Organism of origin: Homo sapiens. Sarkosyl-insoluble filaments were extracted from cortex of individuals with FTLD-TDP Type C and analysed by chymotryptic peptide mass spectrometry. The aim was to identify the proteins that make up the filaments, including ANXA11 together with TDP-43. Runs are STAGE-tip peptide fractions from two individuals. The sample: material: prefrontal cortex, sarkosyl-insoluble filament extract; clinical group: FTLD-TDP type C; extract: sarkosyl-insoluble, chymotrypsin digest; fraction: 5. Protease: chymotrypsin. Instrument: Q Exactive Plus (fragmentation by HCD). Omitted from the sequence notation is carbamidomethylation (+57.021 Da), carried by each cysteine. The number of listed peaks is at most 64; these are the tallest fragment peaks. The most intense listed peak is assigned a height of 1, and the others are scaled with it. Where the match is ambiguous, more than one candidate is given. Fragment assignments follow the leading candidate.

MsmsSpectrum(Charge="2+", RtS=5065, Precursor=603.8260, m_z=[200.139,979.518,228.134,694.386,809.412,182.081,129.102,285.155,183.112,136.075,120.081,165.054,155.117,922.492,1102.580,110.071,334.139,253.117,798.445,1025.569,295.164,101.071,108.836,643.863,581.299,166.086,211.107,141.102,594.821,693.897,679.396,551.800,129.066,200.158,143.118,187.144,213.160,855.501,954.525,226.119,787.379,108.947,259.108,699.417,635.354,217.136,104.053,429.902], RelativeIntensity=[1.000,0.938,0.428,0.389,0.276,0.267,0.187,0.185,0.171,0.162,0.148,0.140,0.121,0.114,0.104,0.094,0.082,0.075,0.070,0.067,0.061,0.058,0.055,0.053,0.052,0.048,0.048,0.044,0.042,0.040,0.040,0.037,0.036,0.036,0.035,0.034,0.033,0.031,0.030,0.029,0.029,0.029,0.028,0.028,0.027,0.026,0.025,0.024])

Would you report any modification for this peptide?
No reportable modification.

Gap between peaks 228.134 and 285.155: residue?
The distance between the peaks is 57.021, which fits the residue mass of glycine (G), 57.021.

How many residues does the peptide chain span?
11 residues long.

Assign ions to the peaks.
imm. Y (136.075); y1 (182.081); a2 (200.139); b2-17 (211.107); b2 (228.134); y2 (253.117); b3 (285.155); y5 (581.299); precursor-18^2 (594.821); y6 (694.386); y7 (809.412); y8 (922.492); b9 (954.525); y9 (979.518); b10 (1025.569)

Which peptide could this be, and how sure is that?
NLGLDLRTAAY (confident, 99%)

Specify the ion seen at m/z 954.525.
m/z 954.525, ion b9, the first 9 residues (NLGLDLRTA), charge 1+.